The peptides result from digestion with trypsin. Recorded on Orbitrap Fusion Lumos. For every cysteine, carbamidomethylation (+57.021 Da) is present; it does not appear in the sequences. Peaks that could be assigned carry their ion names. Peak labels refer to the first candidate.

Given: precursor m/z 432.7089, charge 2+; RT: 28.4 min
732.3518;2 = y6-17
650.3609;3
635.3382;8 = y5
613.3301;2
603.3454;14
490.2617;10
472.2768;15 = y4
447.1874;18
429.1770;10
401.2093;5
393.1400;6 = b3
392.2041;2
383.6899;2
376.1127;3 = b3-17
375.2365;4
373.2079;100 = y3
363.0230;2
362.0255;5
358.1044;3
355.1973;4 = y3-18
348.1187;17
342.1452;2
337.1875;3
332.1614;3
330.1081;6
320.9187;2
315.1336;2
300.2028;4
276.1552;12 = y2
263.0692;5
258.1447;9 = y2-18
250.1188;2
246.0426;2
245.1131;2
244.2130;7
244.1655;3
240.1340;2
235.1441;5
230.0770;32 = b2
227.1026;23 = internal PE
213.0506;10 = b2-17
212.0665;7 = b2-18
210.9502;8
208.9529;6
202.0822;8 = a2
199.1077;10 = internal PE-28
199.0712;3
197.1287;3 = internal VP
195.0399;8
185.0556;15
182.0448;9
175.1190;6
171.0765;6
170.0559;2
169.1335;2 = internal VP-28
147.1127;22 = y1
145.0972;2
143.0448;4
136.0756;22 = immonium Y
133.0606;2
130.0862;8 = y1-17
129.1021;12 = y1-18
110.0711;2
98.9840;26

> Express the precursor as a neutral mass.
863.403 Da, found by subtracting 1.00728 from the m/z and multiplying the difference by 2.

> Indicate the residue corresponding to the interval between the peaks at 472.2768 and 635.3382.
The gap amounts to 163.0614; the matching residue is tyrosine (Y) at residue mass 163.0633.

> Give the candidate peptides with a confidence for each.
1. DNYVPEK (confident)

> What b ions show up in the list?
b2 and b3.